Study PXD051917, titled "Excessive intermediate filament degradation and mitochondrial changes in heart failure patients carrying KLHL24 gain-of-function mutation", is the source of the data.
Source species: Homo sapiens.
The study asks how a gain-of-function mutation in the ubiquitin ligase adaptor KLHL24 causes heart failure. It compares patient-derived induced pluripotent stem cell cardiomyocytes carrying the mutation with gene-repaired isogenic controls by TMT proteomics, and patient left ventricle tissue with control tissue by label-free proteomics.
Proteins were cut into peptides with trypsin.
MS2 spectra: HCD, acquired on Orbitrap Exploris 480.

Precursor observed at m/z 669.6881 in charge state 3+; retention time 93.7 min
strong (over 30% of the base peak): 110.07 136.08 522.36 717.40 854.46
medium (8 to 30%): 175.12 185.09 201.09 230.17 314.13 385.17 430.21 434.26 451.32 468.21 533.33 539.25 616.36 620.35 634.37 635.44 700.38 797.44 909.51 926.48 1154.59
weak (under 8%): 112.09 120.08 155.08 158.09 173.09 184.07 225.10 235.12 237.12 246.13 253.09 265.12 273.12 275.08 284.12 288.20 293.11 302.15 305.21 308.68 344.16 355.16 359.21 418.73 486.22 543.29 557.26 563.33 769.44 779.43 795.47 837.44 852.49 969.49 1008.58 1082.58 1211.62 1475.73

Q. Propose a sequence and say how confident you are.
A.
* (ac)-AAEATAVAGSGAVGGC(cam)LAK(tmtpro) (confidence 99%)

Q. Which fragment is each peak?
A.
451.32: y(1)
522.36: y(2)
635.44: y(3)
795.47: y(4)
852.49: y(5)
909.51: y(6)
1008.58: y(7)
185.09: b(2)
314.13: b(3)
385.17: b(4)
486.22: b(5)
557.26: b(6)
468.21: b(5)-H2O
539.25: b(6)-H2O
273.12: internal-AGSG
275.08: internal-GGC(cam)
305.21: tag ion

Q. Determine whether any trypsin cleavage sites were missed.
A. Zero missed sites.

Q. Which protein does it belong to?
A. Choline/ethanolamine kinase (CHKB, Q9Y259), residues 2 to 20.

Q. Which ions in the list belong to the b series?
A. b2, b3, b4, b5 and b6.

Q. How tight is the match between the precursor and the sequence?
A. We calculate m/z 669.6882, so the error is -0.1 ppm.